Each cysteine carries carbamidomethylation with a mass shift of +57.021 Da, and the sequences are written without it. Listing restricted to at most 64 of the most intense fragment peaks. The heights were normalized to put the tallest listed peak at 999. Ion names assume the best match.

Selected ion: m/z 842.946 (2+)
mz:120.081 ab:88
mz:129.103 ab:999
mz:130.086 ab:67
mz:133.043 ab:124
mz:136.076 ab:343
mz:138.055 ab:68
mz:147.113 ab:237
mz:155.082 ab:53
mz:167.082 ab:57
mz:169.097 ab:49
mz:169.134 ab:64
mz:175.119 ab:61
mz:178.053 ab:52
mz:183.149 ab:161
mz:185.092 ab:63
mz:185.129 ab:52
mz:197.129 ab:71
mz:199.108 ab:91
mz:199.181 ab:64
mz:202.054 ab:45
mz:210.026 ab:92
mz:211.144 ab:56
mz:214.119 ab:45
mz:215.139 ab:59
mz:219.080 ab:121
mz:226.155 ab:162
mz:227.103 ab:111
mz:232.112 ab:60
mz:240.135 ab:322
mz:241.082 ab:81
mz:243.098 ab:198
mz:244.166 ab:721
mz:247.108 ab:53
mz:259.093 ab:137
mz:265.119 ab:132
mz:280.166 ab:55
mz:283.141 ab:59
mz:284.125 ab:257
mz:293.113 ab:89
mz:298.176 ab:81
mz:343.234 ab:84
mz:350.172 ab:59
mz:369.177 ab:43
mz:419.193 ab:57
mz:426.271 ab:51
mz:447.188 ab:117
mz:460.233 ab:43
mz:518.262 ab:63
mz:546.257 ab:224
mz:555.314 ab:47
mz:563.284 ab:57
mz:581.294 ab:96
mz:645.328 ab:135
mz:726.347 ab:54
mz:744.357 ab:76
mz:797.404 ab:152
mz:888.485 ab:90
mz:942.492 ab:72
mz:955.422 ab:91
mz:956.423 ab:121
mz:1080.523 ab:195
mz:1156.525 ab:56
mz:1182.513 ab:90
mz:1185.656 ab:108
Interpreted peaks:
ion	m/z
y1 +K	147.113
y2 +P	244.166
y3 +V	343.234
y8	888.485
y11 +PSL	1185.656
b2 +(ac)-AE	243.098
b7	797.404
b10 +PAD	1080.523
y1-H2O	129.103
y1-NH3	130.086
y2-H2O	226.155
internal-PSL-H2O	280.166
internal-PAD	284.125
internal-PSL	298.176
internal-KPSL	426.271
internal-PADY	447.188
internal-PADYV	546.257
internal-PSLPAD	581.294
internal-PADYVV	645.328
imm Y	136.076
Putative peptide: (ac)-AEEKPSLPADYVVPK
Posterior probability: 0.99
Mods: acetylation on the N-terminus
Bonds covered: 7 of 14
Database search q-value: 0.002
Measured neutral mass: 1683.877 Da
Order not fixed by the main ion series: A1-E2, E3-K4, P5-L7, P8-D10, Y11-V12

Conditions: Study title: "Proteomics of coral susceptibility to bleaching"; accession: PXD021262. Experimental condition: organism: Montipora capitata; material: coral tissue and skeletal matrix. Peptides were produced with trypsin as the protease. How were the spectra acquired? On Q Exactive, using HCD.